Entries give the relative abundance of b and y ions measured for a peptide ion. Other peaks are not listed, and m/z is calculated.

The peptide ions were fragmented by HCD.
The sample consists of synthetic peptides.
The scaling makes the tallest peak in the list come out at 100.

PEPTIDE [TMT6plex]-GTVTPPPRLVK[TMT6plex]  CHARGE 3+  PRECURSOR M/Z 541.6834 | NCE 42
287.192		14.0 (b1+)
376.276		44.0 (y1+)
388.239		36.0 (b2+)
421.295		5.0 (y5++)
469.821		9.0 (y6++)
475.344		25.0 (y2+)
487.308		64.0 (b3+)
518.347		39.0 (y7++)
568.871		8.0 (y8++)
574.853		3.0 (b9++)
588.355		100.0 (b4+)
618.406		8.0 (y9++)
624.387		3.0 (b10++)
668.929		6.0 (y10++)
841.582		5.0 (y5+)
938.635		8.0 (y6+)
1035.688		18.0 (y7+)
1136.735		4.0 (y8+)

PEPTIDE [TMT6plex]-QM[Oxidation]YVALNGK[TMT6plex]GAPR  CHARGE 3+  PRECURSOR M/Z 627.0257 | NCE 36
175.119		9.0 (y1+)
272.172		3.0 (y2+)
343.209		2.0 (y3+)
358.229		7.0 (b1+)
400.230		2.0 (y4+)
407.758		2.0 (y6++)
464.780		2.0 (y7++)
505.264		2.0 (b2+)
521.322		2.0 (y8++)
556.841		3.0 (y9++)
606.375		100.0 (y10++)
668.328		2.0 (b3+)
687.906		4.0 (y11++)
761.424		2.0 (y12++)
767.396		2.0 (b4+)
804.453		2.0 (b11++)
814.510		2.0 (y6+)
838.433		2.0 (b5+)
928.553		3.0 (y7+)
1041.637		2.0 (y8+)
1112.674		3.0 (y9+)
1211.742		1.0 (y10+)

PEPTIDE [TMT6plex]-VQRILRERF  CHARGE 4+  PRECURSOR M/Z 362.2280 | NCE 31
166.086		12.0 (y1+)
226.119		8.0 (y3++)
307.203		96.0 (b3++)
322.187		28.0 (y2+)
329.239		100.0 (b1+)
332.561		20.0 (b6+++)
360.711		60.0 (y5++)
363.745		28.0 (b4++)
373.224		16.0 (y8+++)
375.575		16.0 (b7+++)
417.253		96.0 (y6++)
420.287		24.0 (b5++)
427.609		12.0 (b8+++)
451.230		40.0 (y3+)
457.297		52.0 (b2+)
559.333		4.0 (y8++)
562.859		20.0 (b7++)

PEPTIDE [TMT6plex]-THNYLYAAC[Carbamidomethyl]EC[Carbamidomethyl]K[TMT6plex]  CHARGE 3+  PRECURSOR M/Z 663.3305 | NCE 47
234.642		16.0 (b2++)
291.664		100.0 (b3++)
331.218		9.0 (b1+)
373.195		33.0 (b4++)
376.276		15.0 (y1+)
429.737		3.0 (b5++)
468.277		36.0 (b2+)
536.306		14.0 (y2+)
582.320		24.0 (b3+)
665.349		6.0 (y3+)
745.383		9.0 (b4+)
825.380		3.0 (y4+)
858.467		3.0 (b5+)
896.417		2.0 (y5+)
967.454		1.0 (y6+)

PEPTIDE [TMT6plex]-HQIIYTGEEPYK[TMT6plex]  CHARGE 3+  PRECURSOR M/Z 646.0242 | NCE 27
248.147		2.0 (b2++)
270.173		4.0 (y2++)
304.690		14.0 (b3++)
318.700		57.0 (y3++)
361.232		23.0 (b4++)
367.229		3.0 (b1+)
376.276		15.0 (y1+)
383.221		1.0 (y4++)
442.763		13.0 (b5++)
493.287		8.0 (b6++)
495.288		6.0 (b2+)
521.798		8.0 (b7++)
526.777		2.0 (y7++)
539.339		15.0 (y2+)
586.319		26.0 (b8++)
608.372		16.0 (b3+)
636.392		100.0 (y3+)
650.840		25.0 (b9++)
699.367		1.0 (b10++)
721.456		25.0 (b4+)
765.434		11.0 (y4+)
884.519		14.0 (b5+)
894.477		3.0 (y5+)
951.498		8.0 (y6+)
985.567		4.0 (b6+)
1042.588		3.0 (b7+)
1052.546		4.0 (y7+)
1171.631		5.0 (b8+)
1215.609		2.0 (y8+)
1300.673		6.0 (b9+)

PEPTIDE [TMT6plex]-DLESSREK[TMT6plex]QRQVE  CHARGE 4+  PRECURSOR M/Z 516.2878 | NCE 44
148.060		23.0 (y1+)
247.129		6.0 (y2+)
345.197		100.0 (b1+)
434.588		3.0 (y8+++)
458.281		69.0 (b2+)
468.601		3.0 (b8+++)
492.609		21.0 (y10+++)
508.806		11.0 (y6++)
511.288		17.0 (b9+++)
531.289		6.0 (y4+)
535.623		4.0 (y11+++)
563.321		26.0 (b10+++)
573.327		30.0 (y7++)
587.324		51.0 (b3+)
651.378		5.0 (y8++)
659.347		10.0 (y5+)
674.356		12.0 (b4+)
738.410		6.0 (y10++)
766.428		6.0 (b9++)
802.931		4.0 (y11++)

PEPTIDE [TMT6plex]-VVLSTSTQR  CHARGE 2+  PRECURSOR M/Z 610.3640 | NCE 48
175.119		100.0 (y1+)
303.178		7.0 (y2+)
329.239		47.0 (b1+)
428.307		38.0 (b2+)
446.248		4.0 (y8++)
491.257		4.0 (y4+)
541.391		16.0 (b3+)
592.305		2.0 (y5+)
628.423		9.0 (b4+)
679.337		3.0 (y6+)
729.471		2.0 (b5+)
792.421		2.0 (y7+)
891.489		3.0 (y8+)

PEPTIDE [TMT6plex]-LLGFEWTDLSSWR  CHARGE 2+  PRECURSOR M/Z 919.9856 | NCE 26
175.119		18.0 (y1+)
343.254		53.0 (b1+)
361.198		3.0 (y2+)
448.230		4.0 (y3+)
456.338		44.0 (b2+)
513.360		14.0 (b3+)
535.262		8.0 (y4+)
648.346		100.0 (y5+)
660.428		17.0 (b4+)
763.373		4.0 (y6+)
789.471		29.0 (b5+)
864.421		7.0 (y7+)
975.550		7.0 (b6+)
1050.500		18.0 (y8+)
1076.598		5.0 (b7+)
1179.543		13.0 (y9+)
1191.625		69.0 (b8+)
1304.709		7.0 (b9+)
1326.611		8.0 (y10+)
1383.633		36.0 (y11+)
1391.741		8.0 (b10+)
1478.773		5.0 (b11+)
1496.717		36.0 (y12+)

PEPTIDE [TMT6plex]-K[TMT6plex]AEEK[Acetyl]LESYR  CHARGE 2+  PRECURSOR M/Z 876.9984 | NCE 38
175.119		99.0 (y1+)
338.182		19.0 (y2+)
425.214		93.0 (y3+)
543.832		100.0 (b5++)
554.257		12.0 (y4+)
587.428		62.0 (b1+)
600.374		59.0 (b6++)
658.465		16.0 (b2+)
664.895		78.0 (b7++)
667.341		13.0 (y5+)
708.411		35.0 (b8++)
787.508		29.0 (b3+)
789.943		17.0 (b9++)
837.446		45.0 (y6+)
916.550		31.0 (b4+)
966.489		30.0 (y7+)
1086.656		28.0 (b5+)
1095.532		13.0 (y8+)
1166.569		40.0 (y9+)
1199.740		16.0 (b6+)
1328.783		28.0 (b7+)
1415.815		9.0 (b8+)

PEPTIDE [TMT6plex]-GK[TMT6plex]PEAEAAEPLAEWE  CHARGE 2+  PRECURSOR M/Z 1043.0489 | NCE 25
148.060		3.0 (y1+)
334.140		14.0 (y2+)
463.182		2.0 (y3+)
534.219		3.0 (y4+)
571.335		3.0 (b7++)
606.853		6.0 (b8++)
644.450		8.0 (b2+)
671.374		45.0 (b9++)
719.901		12.0 (b10++)
744.356		37.0 (y6+)
776.443		37.0 (b11++)
811.961		45.0 (b12++)
870.545		3.0 (b4+)
873.399		3.0 (y7+)
876.483		100.0 (b13++)
941.582		1.0 (b5+)
969.522		22.0 (b14++)
1070.625		3.0 (b6+)
1141.662		2.0 (b7+)
1212.699		4.0 (b8+)
1341.741		13.0 (b9+)

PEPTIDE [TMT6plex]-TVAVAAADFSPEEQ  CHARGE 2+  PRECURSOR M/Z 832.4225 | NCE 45
147.076		23.0 (y1+)
276.119		3.0 (y2+)
331.218		41.0 (b1+)
405.162		1.0 (y3+)
430.286		52.0 (b2+)
501.323		100.0 (b3+)
502.214		5.0 (y4+)
600.392		64.0 (b4+)
671.429		51.0 (b5+)
742.466		19.0 (b6+)
813.503		5.0 (b7+)
928.530		19.0 (b8+)

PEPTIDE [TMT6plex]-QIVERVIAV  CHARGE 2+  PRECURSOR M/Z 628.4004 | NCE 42
118.086		13.0 (y1+)
189.123		26.0 (y2+)
302.207		2.0 (y3+)
358.229		100.0 (b1+)
428.266		99.0 (b5++)
471.313		91.0 (b2+)
477.800		25.0 (b6++)
534.342		19.0 (b7++)
557.377		29.0 (y5+)
569.861		8.0 (b8++)
570.381		88.0 (b3+)
686.420		14.0 (y6+)
699.424		38.0 (b4+)
785.488		15.0 (y7+)
855.525		2.0 (b5+)
898.572		23.0 (y8+)
954.593		3.0 (b6+)